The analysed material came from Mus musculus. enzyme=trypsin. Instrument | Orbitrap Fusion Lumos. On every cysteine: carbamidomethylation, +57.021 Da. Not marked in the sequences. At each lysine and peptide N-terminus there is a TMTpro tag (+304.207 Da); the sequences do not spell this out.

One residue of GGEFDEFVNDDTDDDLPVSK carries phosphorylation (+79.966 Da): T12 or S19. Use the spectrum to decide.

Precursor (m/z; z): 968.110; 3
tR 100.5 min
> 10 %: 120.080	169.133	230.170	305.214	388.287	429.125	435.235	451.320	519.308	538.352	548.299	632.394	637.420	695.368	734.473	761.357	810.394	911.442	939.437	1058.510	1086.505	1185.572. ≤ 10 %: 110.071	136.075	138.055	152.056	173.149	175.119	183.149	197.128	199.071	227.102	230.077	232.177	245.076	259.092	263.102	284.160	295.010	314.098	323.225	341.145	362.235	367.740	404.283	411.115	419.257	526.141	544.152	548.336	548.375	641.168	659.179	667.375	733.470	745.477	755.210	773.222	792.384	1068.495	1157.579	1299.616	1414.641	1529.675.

Ion(s) y2 at 538.352, y3 at 637.420 and y4 at 734.473: match for T12, no match for S19. GGEFDEFVNDDT(+79.97)DDDLPVSK, modified at T12.

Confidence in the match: secure
Fragment matches:
ion	m/z
Imm-F	120.080
int PV-CO	169.133
int PV	197.128
int ND	230.077
int DE	245.076
int FD	263.102
int PVS	284.160
tag ion	305.214
b1	362.235
y4++	367.740
b2	419.257
y1	451.320
y2	538.352
b3	548.299
y3	637.420
a4	667.375
b4	695.368
y4	734.473
b5-H2O	792.384
b5	810.394
a6	911.442
b6	939.437
a7	1058.510
b7-H2O	1068.495
b7	1086.505
a8	1157.579
b8	1185.572
b9	1299.616
b10	1414.641
b11	1529.675